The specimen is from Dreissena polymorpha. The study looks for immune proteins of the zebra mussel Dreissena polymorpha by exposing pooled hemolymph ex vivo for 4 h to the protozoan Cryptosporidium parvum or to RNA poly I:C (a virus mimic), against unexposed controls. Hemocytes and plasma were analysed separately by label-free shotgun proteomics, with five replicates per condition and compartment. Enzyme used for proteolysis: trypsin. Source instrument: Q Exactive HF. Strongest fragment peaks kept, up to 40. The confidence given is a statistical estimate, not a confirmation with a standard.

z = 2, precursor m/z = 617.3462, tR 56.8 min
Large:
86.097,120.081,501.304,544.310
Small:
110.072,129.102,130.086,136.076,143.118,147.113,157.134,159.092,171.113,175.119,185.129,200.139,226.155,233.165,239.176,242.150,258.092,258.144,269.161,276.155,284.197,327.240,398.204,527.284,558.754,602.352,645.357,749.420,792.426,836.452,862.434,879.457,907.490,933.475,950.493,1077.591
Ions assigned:
| m/z | ion |
|---|---|
| 147.113 | y1 |
| 276.155 | y2 |
| 544.310 | y4 |
| 645.357 | y5 |
| 792.426 | y6 |
| 879.457 | y7 |
| 950.493 | y8 |
| 171.113 | b2 |
| 284.197 | b3 |
| 129.102 | y1-H2O |
| 130.086 | y1-NH3 |
| 258.144 | y2-H2O |
| 527.284 | y4-NH3 |
| 862.434 | y7-NH3 |
| 933.475 | y8-NH3 |
| 143.118 | a2 |
| 157.134 | internal IA-CO |
| 185.129 | internal IA |
| 242.150 | internal GIA |
| 269.161 | internal PK(carb) |
| 398.204 | internal PK(carb)E |
| 86.097 | imm(L/I) |
| 120.081 | imm(F) |
Best hit: LGIASFTPK(carb)EK (prob. 90%)
Formula: C56H92N14O17 | Calculated monoisotopic mass: 1232.6765 Da | Precursor mass error: +1.1 ppm | Matched intensity: 72% | Backbone bonds with an ion: 8 of 10 | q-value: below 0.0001 | From protein: Filamin-A (DPMN_032751, A0A9D4RKE0) | Precursor neutral mass: 1232.678 Da